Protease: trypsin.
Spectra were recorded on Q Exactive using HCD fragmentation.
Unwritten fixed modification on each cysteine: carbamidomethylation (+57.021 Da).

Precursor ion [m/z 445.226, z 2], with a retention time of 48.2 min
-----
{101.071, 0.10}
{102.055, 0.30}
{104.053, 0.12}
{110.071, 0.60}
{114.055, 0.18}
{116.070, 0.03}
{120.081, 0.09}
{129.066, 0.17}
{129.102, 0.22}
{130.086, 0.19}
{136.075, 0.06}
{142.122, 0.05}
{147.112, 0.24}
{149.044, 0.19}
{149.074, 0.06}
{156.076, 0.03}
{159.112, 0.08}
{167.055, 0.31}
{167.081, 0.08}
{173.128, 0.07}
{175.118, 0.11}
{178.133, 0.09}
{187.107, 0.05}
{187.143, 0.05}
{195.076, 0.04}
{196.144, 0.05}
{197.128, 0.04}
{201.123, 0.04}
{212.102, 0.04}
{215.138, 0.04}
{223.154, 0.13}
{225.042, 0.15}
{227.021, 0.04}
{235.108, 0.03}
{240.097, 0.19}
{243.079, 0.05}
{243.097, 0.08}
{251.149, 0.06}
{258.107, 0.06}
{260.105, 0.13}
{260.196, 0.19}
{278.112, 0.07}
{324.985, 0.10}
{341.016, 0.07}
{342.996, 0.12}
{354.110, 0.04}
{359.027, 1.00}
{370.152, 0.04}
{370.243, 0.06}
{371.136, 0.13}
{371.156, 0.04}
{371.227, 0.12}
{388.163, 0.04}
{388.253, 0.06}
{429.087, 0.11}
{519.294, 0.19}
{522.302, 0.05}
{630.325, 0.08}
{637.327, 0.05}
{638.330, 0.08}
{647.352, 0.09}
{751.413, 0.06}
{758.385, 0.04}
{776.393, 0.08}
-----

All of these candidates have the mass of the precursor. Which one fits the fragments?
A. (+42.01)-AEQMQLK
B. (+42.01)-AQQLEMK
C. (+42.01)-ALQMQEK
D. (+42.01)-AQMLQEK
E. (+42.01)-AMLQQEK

A = (+42.01)-AEQMQLK.

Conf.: almost certain
Labelled peaks: Imm-Q (101.071), Imm-E (102.055), Imm-M (104.053), b1 (114.055), y1-H2O (129.102), y1-NH3 (130.086), y1 (147.112), b2 (243.097), y2 (260.196), y3-H2O (370.243), b3 (371.156), y3-NH3 (371.227), internal-QMQ (388.163), y3 (388.253), y4 (519.294), y5-NH3 (630.325), y5 (647.352), y6-H2O (758.385), y6 (776.393)